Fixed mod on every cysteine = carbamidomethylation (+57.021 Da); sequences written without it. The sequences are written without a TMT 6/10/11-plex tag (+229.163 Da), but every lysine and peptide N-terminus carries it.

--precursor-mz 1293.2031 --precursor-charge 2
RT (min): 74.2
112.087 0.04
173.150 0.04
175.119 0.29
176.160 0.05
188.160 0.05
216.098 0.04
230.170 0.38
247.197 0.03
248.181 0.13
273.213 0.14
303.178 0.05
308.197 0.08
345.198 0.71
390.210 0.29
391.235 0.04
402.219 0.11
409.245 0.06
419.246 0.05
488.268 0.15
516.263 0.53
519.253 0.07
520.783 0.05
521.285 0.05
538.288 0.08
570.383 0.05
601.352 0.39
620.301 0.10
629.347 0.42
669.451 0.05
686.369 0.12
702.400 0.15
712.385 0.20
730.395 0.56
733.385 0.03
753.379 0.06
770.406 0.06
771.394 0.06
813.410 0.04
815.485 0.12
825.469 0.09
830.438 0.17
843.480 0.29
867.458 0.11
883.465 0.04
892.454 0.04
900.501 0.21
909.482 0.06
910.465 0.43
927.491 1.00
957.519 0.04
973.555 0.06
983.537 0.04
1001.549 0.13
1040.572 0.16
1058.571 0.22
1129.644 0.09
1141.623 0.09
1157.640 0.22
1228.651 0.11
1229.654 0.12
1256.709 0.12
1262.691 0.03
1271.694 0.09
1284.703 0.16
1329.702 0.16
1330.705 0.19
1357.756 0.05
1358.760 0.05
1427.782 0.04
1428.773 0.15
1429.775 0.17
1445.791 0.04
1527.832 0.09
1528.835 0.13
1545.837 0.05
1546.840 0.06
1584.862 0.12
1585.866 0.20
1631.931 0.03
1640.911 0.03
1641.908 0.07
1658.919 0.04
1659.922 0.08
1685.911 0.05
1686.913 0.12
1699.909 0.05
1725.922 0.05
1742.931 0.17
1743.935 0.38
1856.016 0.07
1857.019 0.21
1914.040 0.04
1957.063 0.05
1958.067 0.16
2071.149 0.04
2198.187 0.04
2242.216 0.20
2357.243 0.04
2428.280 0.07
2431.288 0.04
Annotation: y1+ (175.119); y2+ (303.178); y3+ (390.210); y4+ (519.253); y5+ (620.301); y6+ (733.385); y7+ (830.438); y8+ (927.491); y9+ (1040.572); y10+ (1141.623); y11+ (1228.651); y12+ (1329.702); y13+ (1428.773); y14+ (1527.832); y15+ (1584.862); y16+ (1685.911); y17+ (1742.931); y18+ (1856.016); y19+ (1957.063); b1+ (345.198); b2+ (402.219); b3+ (516.263); b4+ (629.347); b5+ (730.395); b6+ (843.480); b7+ (900.501); b8+ (1001.549); b9+ (1058.571); b10+ (1157.640); b11+ (1256.709); b12+ (1357.756); b14+ (1545.837); b15+ (1658.919); y7-NH3+ (813.410); y8-H2O+ (909.482); y8-NH3+ (910.465); b5-H2O+ (712.385); b6-H2O+ (825.469); b8-H2O+ (983.537); b15-H2O+ (1640.911); a3+ (488.268); a4+ (601.352); a5+ (702.400); a6+ (815.485); a8+ (973.555); a10+ (1129.644); p-NH3++ (1284.703); SQ internal (216.098); LPP internal (308.197); TLPP internal (409.245); PPLTE internal (538.288); immonium R-NH3 (112.087); cleaved tag (230.170); y11+ M+1 (1229.654); y12+ M+1 (1330.705); b12+ M+1 (1358.760); y13+ M+1 (1429.775); y14+ M+1 (1528.835); b14+ M+1 (1546.840); y15+ M+1 (1585.866); b15+ M+1 (1659.922)
Peptide: DGNLTLGTGVVTSTLPPLTESQR
Estimated confidence: 99%
Could also be: nothing close
Precursor mass error: +0.2 ppm; Explained intensity: 78%; Measured neutral mass: 2584.392 Da

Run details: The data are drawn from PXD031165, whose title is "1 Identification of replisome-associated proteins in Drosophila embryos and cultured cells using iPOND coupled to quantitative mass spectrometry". Material from Drosophila melanogaster was analysed. Sample details: extract: iPOND streptavidin pull-down of EdU-labelled nascent chromatin; multiplexed conditions: EdU pulse and thymidine chase replicates. The digest was prepared with trypsin. Fragmented using HCD.